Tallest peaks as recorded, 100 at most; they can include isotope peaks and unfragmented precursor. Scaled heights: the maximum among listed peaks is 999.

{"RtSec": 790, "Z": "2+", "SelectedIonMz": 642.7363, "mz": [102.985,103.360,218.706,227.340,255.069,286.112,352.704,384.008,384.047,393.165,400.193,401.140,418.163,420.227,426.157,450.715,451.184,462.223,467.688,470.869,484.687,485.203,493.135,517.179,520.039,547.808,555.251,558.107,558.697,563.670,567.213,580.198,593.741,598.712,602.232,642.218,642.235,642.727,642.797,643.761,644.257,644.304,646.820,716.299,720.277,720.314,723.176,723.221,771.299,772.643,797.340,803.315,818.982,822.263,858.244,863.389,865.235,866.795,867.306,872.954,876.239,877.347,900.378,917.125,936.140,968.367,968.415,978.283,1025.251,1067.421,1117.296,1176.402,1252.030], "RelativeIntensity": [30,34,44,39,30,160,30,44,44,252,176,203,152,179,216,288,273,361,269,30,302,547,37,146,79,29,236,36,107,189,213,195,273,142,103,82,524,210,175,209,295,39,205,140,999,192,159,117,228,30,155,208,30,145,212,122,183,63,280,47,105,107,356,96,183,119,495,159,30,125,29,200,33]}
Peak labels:
y(6)	720.277
y(8)(2+)	484.687
y(7)	867.306
prec-98(2+)	593.741
y(7)-64	803.315
b(7)	865.235
y(4)	420.227
b(8)-18	978.283
b(4)	418.163
y(8)	968.367
Peptide matches:
1. DNSTM(ox)GY(ph)MAAK: probable
Formula: C48H78N13O22PS2
Theoretical neutral mass: 1283.4563 Da
Share of listed intensity explained: 23%
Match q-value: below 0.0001
Protein: Heat shock protein HSP 90-alpha (HSP90AA1, P07900)
Taxon: Homo sapiens
Neutral mass: 1283.458 Da
Order not fixed by the main ion series: D1-S3, G6-Y7, M8-K11

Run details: The sample was sourced from Homo sapiens. Sample details: strain: HEK293T; material: cell lysate; extract: TiO2 phosphopeptide enrichment. Digestion of the proteins employed trypsin.